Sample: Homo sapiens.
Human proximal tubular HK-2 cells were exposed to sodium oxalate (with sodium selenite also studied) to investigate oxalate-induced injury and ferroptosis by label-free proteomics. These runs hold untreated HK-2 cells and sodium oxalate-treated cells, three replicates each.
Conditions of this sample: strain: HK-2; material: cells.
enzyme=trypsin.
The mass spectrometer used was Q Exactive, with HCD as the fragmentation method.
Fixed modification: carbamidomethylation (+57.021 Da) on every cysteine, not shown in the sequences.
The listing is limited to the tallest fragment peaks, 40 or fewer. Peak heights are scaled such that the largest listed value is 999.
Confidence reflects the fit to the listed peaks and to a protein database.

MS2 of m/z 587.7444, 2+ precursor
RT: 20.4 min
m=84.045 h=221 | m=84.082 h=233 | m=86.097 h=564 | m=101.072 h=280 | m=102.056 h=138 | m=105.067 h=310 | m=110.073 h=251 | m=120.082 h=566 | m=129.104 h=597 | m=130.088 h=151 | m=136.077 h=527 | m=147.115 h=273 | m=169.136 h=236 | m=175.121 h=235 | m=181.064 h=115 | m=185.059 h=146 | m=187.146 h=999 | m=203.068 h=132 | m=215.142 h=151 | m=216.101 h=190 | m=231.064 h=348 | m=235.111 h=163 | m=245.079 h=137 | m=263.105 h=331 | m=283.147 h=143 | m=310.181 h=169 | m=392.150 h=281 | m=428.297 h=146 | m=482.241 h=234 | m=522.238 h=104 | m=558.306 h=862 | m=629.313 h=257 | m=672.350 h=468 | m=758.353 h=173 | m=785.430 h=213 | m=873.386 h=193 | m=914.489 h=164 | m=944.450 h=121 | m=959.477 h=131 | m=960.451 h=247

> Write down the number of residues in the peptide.
It contains 10 residues.

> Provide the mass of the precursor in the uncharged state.
Mass (neutral) 1173.474 Da, computed as (m/z − 1.00728) × 2.

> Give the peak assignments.
  175.12 y1
  482.24 y4
  629.31 y5
  758.35 y6
  873.39 y7
  231.06 b2
  203.07 a2
  392.15 internal DEF
  84.05 immonium E-18
  102.06 immonium E
  120.08 immonium F
  136.08 immonium Y

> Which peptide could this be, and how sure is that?
DDADEFGYSR
How sure: high

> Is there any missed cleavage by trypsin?
The peptide contains none.